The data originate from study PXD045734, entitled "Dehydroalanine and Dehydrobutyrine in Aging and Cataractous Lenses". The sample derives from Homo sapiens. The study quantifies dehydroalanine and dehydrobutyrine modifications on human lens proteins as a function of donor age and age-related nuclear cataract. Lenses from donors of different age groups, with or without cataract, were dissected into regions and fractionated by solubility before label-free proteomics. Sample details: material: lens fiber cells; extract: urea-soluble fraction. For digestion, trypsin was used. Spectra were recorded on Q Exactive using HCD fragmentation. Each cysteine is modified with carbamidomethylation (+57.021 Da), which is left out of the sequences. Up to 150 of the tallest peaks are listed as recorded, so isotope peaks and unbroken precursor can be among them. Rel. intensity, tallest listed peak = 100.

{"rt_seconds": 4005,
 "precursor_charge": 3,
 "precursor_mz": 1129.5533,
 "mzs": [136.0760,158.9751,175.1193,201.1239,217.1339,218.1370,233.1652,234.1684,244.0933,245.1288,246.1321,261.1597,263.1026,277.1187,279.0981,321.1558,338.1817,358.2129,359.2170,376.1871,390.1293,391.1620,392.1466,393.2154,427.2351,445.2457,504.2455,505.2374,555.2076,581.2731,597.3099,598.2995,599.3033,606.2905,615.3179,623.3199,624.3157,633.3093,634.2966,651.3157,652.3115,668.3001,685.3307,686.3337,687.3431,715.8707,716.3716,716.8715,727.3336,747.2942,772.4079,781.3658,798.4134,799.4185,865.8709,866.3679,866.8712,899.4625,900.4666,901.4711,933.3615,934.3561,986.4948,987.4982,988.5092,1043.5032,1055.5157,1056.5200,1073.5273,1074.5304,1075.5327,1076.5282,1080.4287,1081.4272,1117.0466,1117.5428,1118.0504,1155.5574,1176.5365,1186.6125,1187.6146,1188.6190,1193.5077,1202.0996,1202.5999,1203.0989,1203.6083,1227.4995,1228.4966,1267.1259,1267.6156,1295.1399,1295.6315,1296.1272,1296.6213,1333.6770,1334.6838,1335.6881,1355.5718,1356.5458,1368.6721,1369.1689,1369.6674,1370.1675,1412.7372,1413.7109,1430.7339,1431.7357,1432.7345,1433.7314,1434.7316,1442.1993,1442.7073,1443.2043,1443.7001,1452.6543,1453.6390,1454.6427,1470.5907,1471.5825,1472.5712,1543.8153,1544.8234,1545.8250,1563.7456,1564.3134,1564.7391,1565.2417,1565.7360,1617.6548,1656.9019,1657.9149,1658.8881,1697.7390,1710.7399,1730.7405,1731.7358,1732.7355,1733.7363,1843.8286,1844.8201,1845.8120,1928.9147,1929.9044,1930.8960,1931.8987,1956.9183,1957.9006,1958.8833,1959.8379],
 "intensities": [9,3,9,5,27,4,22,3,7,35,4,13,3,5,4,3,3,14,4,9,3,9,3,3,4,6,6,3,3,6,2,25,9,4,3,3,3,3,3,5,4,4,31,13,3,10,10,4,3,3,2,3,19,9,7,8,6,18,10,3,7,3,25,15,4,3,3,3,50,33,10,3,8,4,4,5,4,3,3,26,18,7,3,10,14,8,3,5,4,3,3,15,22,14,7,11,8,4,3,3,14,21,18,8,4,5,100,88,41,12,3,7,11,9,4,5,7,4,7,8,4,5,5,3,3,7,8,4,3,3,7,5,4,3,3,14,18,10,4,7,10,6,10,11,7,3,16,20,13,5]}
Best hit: LFDQFFGEGLFEYDLLPFLSSTISPYYR with a sodium ion in place of a proton (+21.982 Da); the site is not settled
Probability: 90%
Other candidates: none close
Protein match: Alpha-crystallin A chain (CRYAA, P02489); Residues: 22-49; Neutral mass: 3385.638 Da
Explained peaks: 136.0760 = imm. Y; 175.1193 = y(1); 201.1239 = LS internal; 217.1339 = PF-CO internal; 218.1370 = PF-CO internal isotope; 233.1652 = a(2); 234.1684 = a(2) isotope; 244.0933 = DQ internal; 245.1288 = PF internal; 246.1321 = PF internal isotope; 261.1597 = b(2); 263.1026 = FD internal; 277.1187 = FE internal; 321.1558 = y(2)-NH3; 338.1817 = y(2); 358.2129 = LPF internal; 359.2170 = LPF internal isotope; 376.1871 = b(3); 391.1620 = FDQ internal; 445.2457 = PFLS internal; 504.2455 = b(4); 581.2731 = y(4)-NH3; 598.2995 = y(4); 599.3033 = y(4) isotope; 623.3199 = a(5); 633.3093 = b(5)-H2O; 651.3157 = b(5); 668.3001 = y(5)-NH3; 685.3307 = y(5); 686.3337 = y(5) isotope; 687.3431 = y(5) 2nd isotope; 715.8707 = y(12)²⁺; 716.3716 = y(12)²⁺ isotope; 716.8715 = y(12)²⁺ 2nd isotope; 772.4079 = y(13)²⁺; 798.4134 = y(6); 799.4185 = y(6) isotope; 899.4625 = y(7); 900.4666 = y(7) isotope; 901.4711 = y(7) 2nd isotope; 986.4948 = y(8); 987.4982 = y(8) isotope; 988.5092 = y(8) 2nd isotope; 1043.5032 = y(17)²⁺; 1055.5157 = y(9)-H2O; 1056.5200 = y(9)-H2O isotope; 1073.5273 = y(9); 1074.5304 = y(9) isotope; 1075.5327 = y(9) 2nd isotope; 1076.5282 = y(9) 3rd isotope; 1117.0466 = y(18)²⁺; 1117.5428 = y(18)²⁺ isotope; 1118.0504 = y(18)²⁺ 2nd isotope; 1186.6125 = y(10); 1187.6146 = y(10) isotope; 1188.6190 = y(10) 2nd isotope; 1202.0996 = y(20)²⁺; 1202.5999 = y(20)²⁺ isotope; 1203.0989 = y(20)²⁺ 2nd isotope; 1203.6083 = y(20)²⁺ 3rd isotope; 1295.1399 = y(22)²⁺; 1295.6315 = y(22)²⁺ isotope; 1296.1272 = y(22)²⁺ 2nd isotope; 1296.6213 = y(22)²⁺ 3rd isotope; 1333.6770 = y(11); 1334.6838 = y(11) isotope; 1335.6881 = y(11) 2nd isotope; 1368.6721 = y(23)²⁺; 1369.1689 = y(23)²⁺ isotope; 1369.6674 = y(23)²⁺ 2nd isotope; 1370.1675 = y(23)²⁺ 3rd isotope; 1413.7109 = y(12)-NH3; 1430.7339 = y(12); 1431.7357 = y(12) isotope; 1432.7345 = y(12) 2nd isotope; 1433.7314 = y(12) 3rd isotope; 1442.1993 = y(24)²⁺; 1442.7073 = y(24)²⁺ isotope; 1443.2043 = y(24)²⁺ 2nd isotope; 1443.7001 = y(24)²⁺ 3rd isotope; 1543.8153 = y(13); 1544.8234 = y(13) isotope; 1545.8250 = y(13) 2nd isotope; 1563.7456 = y(26)²⁺; 1656.9019 = y(14); 1657.9149 = y(14) isotope; 1730.7405 = b(14); 1731.7358 = b(14) isotope; 1732.7355 = b(14) 2nd isotope; 1733.7363 = b(14) 3rd isotope; 1843.8286 = b(15); 1844.8201 = b(15) isotope; 1845.8120 = b(15) 2nd isotope; 1928.9147 = a(16); 1929.9044 = a(16) isotope; 1930.8960 = a(16) 2nd isotope; 1931.8987 = a(16) 3rd isotope; 1956.9183 = b(16)